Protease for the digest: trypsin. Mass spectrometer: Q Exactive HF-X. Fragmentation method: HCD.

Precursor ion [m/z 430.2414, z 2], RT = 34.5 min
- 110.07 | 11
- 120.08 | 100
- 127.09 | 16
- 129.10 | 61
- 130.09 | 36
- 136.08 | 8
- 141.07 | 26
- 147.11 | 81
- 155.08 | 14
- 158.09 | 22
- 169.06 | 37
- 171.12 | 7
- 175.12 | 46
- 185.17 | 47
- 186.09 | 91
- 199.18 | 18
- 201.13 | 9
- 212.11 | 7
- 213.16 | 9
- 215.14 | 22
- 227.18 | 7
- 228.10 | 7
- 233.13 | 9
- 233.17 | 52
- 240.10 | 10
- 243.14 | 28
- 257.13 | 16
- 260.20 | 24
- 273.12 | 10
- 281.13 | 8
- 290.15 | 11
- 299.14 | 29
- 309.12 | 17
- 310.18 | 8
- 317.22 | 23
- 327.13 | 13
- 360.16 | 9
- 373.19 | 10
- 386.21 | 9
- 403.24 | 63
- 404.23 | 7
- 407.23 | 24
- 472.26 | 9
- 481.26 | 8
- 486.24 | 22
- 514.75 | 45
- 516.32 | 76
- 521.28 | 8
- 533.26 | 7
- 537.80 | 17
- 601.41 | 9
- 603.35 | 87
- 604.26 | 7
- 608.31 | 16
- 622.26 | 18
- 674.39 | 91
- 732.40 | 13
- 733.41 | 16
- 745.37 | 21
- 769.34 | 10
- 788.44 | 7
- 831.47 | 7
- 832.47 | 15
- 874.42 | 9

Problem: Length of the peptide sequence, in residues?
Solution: Peptide length = 8 residues.

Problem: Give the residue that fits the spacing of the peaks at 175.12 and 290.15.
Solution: The two peaks differ by 115.03; this matches aspartate (D), residue mass 115.03.

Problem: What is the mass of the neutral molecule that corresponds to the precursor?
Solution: Neutral mass: 858.468 Da; formula: (m/z − 1.00728) × 2.

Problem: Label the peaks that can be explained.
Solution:
  175.12 y1
  290.15 y2
  403.24 y3
  516.32 y4
  603.35 y5
  674.39 y6
  788.44 y7
  186.09 b2
  257.13 b3
  273.12 y2-NH3
  386.21 y3-NH3
  169.06 b2-NH3
  240.10 b3-NH3
  327.13 b4-NH3
  158.09 a2

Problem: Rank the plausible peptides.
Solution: ANASILDR, secure, 99%
Apparently also in the isolation window: LFGPEHSNPYK, 3+, precursor 430.22. Ions: y1 147.11, y2 310.18, y3 407.23, y4 521.28, y5 608.31, y6 745.37, y7 874.42